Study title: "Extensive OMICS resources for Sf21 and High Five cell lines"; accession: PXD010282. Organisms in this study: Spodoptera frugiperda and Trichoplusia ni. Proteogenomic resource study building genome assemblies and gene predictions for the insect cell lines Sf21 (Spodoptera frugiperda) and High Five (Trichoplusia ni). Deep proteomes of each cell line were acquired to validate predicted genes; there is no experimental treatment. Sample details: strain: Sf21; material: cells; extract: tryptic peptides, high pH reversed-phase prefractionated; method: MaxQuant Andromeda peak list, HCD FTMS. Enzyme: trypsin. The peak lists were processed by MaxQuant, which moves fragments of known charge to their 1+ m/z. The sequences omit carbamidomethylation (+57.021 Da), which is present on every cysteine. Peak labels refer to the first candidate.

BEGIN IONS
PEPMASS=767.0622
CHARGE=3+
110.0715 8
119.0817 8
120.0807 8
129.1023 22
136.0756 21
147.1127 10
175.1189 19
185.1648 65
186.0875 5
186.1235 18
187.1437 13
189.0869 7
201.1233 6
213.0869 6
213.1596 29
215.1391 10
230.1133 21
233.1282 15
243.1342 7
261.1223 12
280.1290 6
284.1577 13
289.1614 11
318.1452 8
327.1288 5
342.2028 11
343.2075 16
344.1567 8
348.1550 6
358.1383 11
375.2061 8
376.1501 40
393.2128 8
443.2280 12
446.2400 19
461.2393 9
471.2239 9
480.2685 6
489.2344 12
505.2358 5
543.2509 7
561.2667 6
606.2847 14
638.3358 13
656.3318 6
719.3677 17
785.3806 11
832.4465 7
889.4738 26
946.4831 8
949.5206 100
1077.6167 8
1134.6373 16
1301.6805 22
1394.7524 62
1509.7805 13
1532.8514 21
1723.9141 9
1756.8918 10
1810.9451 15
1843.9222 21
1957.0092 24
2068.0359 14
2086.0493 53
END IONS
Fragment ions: y1 +R 175.1189; y3 +PA 343.2075; y4 +H 480.2685; y6 +SA 638.3358; y9 +PTL 949.5206; y10 +K 1077.6167; y11 +G 1134.6373; y13 +PY 1394.7524; y14 +D 1509.7805; y16 +TI 1723.9141; y17 +S 1810.9451; b3 +(pyro)-QYT 376.1501; b4 +L 489.2344; b3-H2O 358.1383; b4-H2O 471.2239; a3 348.1550; a4 461.2393; internal PYG 318.1452; internal PYGK 446.2400; Imm-H 110.0715; Imm-Y 136.0756
Candidates, best first: {"(pyro)-QYTLSTIDPYGKPTLSAHPAR": "low, 50%", "(pyro)-QYTLSTIDPYGKPTISAHPAR": "low, 50%"}
Leucine and isoleucine cannot be told apart here.
Neutral mass: 2298.165 Da